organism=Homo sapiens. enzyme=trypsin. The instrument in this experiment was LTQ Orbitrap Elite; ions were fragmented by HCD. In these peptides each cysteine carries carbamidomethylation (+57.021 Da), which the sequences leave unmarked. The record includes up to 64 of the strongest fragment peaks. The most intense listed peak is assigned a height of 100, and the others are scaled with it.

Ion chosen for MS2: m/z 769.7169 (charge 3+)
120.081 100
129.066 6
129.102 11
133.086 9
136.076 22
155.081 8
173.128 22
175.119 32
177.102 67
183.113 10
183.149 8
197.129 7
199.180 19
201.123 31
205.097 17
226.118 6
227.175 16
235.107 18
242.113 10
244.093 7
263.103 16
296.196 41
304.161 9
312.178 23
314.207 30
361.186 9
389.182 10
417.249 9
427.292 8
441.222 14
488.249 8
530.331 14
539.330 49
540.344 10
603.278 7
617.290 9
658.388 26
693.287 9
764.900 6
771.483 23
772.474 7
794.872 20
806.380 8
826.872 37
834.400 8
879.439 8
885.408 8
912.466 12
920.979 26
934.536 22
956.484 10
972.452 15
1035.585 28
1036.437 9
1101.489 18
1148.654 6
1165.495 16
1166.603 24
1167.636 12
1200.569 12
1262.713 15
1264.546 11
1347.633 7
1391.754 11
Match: GFFDPNTHENLTYLQLLER (confidence 90%)
Share of listed intensity explained: 47%; Cleavages seen: 14 of 18
Annotation:
- 120.081: imm(F)
- 177.102: a2
- 175.119: y1
- 1035.585: y8
- 920.979: y15(2+)
- 658.388: y5
- 771.483: y6
- 934.536: y7
- 136.076: imm(Y)
- 199.180: internal LL-28
- 235.107: internal FD-28
- 205.097: b2
- 263.103: internal FD
- 227.175: internal LL
- 1262.713: y10
- 530.331: y4
- 912.466: y15-17(2+)
- 1391.754: y11
- 304.161: y2
- 417.249: y3
- 244.093: internal EN
- 1148.654: y9
- 764.900: y12(2+)